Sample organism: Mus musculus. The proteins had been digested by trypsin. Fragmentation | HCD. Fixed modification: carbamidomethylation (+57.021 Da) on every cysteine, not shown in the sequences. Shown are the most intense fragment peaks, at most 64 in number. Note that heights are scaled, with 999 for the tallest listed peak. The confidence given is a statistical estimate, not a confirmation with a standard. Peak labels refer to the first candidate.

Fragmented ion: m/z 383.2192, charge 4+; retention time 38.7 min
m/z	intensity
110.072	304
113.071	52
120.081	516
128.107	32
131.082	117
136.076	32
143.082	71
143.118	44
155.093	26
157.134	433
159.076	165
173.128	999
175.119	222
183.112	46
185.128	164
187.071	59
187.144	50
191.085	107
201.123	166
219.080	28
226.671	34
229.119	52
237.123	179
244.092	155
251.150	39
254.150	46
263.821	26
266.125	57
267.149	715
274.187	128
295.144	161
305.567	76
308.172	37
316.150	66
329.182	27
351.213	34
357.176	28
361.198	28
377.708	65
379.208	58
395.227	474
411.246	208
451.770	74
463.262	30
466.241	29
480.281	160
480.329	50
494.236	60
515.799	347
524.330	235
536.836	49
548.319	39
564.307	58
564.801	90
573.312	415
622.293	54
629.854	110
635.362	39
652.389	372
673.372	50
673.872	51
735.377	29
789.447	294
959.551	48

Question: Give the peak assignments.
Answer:
ion	m/z
y1	175.119
y2	274.187
y3	411.246
y4	524.330
y5	652.389
y6	789.447
y6^2	395.227
y6^3	263.821
y7^2	451.770
y8	959.551
y8^2	480.281
y9^2	515.799
y10^2	573.312
y11^2	629.854
y12^2	673.372
b2	185.128
y5-NH3	635.362
y10-H2O^2	564.307
y10-NH3^2	564.801
b3-H2O	254.150
a2	157.134
internal AS-CO	131.082
internal AS	159.076
internal SL-CO	173.128
internal SL-H2O	183.112
internal DA	187.071
internal SL	201.123
internal LD	229.119
internal DAG	244.092
internal LH	251.150
internal HQ	266.125
internal GLH	308.172
internal SLD	316.150
internal LDAG	357.176
internal LHQ	379.208
Imm-H	110.072
y12^2+i	673.872

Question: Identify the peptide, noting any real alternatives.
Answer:
  LASLDAGLHQLHVR | almost certain

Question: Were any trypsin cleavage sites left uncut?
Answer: Missed sites: 0.

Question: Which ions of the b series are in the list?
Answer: b2.

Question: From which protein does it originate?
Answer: C-type lectin domain family 11 member A (Clec11a, O88200), residues 120 to 133.